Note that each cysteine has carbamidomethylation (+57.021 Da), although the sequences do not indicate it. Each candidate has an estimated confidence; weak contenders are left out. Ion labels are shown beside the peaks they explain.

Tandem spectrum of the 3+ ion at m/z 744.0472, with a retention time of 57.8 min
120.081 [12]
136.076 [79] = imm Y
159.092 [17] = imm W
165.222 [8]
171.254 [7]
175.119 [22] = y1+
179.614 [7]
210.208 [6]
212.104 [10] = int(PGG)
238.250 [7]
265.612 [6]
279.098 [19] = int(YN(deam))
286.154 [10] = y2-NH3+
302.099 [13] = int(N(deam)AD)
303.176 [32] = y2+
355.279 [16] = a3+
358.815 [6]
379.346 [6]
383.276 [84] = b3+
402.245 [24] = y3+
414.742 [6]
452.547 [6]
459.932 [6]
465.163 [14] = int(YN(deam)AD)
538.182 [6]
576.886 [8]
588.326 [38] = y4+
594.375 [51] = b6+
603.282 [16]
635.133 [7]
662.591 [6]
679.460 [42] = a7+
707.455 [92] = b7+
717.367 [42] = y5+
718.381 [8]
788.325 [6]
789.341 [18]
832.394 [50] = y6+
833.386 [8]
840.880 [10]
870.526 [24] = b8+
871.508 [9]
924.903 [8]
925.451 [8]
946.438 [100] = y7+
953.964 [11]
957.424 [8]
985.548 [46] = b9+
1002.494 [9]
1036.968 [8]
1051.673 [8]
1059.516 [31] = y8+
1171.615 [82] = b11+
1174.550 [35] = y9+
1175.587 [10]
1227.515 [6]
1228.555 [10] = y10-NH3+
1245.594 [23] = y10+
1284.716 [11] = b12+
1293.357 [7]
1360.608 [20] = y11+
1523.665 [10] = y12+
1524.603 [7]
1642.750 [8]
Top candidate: RIIPGGIYN(deam)ADLNDEWVQR
Match probability: 99%
Alternatives: none
Modifications: deamidation on N9
Molecular formula: C99H152N28O31
Error: +0.9 ppm
Source protein: Cystatin-SN (CST1, P01037)
Taxon: Homo sapiens
Precursor neutral mass: 2229.120 Da

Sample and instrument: Organism(s): Homo sapiens. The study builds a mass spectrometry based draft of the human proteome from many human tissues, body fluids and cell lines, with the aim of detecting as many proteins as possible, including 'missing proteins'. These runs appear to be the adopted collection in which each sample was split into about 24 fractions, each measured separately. Fragmented using HCD.